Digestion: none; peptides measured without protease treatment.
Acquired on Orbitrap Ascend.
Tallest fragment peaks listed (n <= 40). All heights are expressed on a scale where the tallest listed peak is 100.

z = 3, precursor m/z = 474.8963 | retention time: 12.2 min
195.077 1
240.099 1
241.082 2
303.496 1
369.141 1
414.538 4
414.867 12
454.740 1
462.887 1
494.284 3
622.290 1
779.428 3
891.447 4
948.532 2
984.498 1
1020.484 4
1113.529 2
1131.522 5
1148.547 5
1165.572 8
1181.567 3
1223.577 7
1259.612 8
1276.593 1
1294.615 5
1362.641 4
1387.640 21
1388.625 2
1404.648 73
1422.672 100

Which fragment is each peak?
- 240.10: b2-H2O
- 241.08: b2-NH3
- 369.14: b3-NH3
- 454.74: y6^2
- 494.28: y3
- 779.43: y5
- 891.45: y6-NH3
- 1020.48: y7-NH3
- 1148.55: y8-NH3
- 1165.57: y8
- 1294.62: y9
- 1422.67: precursor

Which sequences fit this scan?
QEQEERERRY
Confidence: 0.99
Other contenders: none found

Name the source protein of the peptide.
Drebrin (DBN1, Q16643), residues 216 to 225.

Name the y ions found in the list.
y3, y5, y6, y8 and y9.

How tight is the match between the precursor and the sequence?
That is an error of +1.6 ppm, since the calculated m/z is 474.8955.